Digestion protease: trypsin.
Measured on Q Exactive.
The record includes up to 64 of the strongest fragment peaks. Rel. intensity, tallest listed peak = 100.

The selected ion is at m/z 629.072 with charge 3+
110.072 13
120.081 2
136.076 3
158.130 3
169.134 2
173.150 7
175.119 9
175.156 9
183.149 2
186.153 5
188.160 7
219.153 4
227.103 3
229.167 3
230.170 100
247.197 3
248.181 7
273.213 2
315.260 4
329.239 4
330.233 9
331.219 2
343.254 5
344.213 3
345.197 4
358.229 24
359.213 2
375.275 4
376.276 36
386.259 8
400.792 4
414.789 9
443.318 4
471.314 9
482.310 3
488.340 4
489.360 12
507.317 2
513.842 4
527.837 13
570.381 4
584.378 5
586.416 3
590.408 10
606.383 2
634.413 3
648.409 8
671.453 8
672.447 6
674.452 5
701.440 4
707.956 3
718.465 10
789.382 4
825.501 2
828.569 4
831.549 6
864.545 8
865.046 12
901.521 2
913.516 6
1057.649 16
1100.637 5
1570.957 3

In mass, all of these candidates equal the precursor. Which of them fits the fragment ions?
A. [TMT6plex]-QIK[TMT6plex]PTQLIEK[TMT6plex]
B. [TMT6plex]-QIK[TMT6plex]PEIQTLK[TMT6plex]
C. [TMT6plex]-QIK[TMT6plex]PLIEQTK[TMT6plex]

B fits best. Totals of matched b and y ions: 9 for A, 14 for B and 7 for C.

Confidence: 99%
Fragment assignments: 230.170 is cleaved tag, 330.233 is a1, 358.229 is b1, 376.276 is y1, 414.789 is b3++, 443.318 is a2, 471.314 is b2, 489.360 is y2, 527.837 is b5++, 584.378 is b6++, 590.408 is y3, 648.409 is b7++, 701.440 is y4-NH3, 707.956 is y8++, 718.465 is y4, 828.569 is b3, 831.549 is y5, 1057.649 is y7